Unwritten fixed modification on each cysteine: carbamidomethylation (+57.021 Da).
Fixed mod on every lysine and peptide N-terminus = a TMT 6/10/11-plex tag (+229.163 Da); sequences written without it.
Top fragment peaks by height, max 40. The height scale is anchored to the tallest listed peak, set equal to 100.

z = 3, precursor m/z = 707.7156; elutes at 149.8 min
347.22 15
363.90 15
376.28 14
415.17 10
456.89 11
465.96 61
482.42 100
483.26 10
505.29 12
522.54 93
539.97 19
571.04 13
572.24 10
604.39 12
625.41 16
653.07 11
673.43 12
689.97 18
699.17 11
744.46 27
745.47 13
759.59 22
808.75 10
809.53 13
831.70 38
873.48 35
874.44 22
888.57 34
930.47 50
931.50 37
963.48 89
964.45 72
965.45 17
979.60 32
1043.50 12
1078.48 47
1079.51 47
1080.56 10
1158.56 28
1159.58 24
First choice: unidentified
Observed mass: 2120.125 Da

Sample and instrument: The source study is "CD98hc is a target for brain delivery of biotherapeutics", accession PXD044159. Organism of origin: Homo sapiens. The peptides come from proteins digested with trypsin. Data were collected with CID fragmentation on Orbitrap Fusion. Fragment tolerance: 0.5 m/z.